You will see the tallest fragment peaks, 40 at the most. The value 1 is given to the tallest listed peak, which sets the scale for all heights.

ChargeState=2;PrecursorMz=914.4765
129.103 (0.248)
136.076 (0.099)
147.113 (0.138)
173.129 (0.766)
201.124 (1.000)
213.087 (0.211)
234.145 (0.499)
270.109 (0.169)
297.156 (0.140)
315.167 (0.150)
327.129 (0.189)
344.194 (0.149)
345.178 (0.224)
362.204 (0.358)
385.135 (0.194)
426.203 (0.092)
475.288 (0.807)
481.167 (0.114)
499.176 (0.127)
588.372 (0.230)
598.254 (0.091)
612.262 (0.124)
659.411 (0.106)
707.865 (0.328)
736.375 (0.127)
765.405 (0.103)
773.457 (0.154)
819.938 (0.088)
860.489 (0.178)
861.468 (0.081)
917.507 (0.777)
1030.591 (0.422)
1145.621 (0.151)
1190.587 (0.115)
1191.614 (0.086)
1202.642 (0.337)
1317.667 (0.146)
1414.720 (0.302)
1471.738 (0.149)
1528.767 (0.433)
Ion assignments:
| m/z | ion |
|---|---|
| 129.103 | y1-H2O |
| 147.113 | y1 |
| 173.129 | a2 |
| 201.124 | b2 |
| 213.087 | PD internal |
| 234.145 | y2 |
| 270.109 | GPD internal |
| 327.129 | GGPD internal |
| 344.194 | y3-H2O |
| 345.178 | y3-NH3 |
| 362.204 | y3 |
| 385.135 | PDGD internal |
| 475.288 | y4 |
| 588.372 | y5 |
| 659.411 | y6 |
| 707.865 | y14²⁺ |
| 736.375 | y15²⁺ |
| 773.457 | y7 |
| 860.489 | y8 |
| 917.507 | y9 |
| 1030.591 | y10 |
| 1145.621 | y11 |
| 1202.642 | y12 |
| 1317.667 | y13 |
| 1414.720 | y14 |
| 1471.738 | y15 |
| 1528.767 | y16 |
Suggested sequence: SLVGGPDGDLGSNAILQSK (99%)
PTMs: none
Elemental formula: C77H130N22O29
Mass error: +0.6 ppm
Bond coverage: 17 of 18
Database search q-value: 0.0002
Source protein: Glutamate dehydrogenase, putative (PF3D7_0802000, Q8IAM0)
Location: 980-998
Residues whose order the peaks leave open: S1-L2

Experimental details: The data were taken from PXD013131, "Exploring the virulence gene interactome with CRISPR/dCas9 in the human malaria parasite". The origin of the sample is Plasmodium falciparum 3D7. The proteins were cleaved with trypsin. Spectra were recorded on Q Exactive HF-X using HCD fragmentation.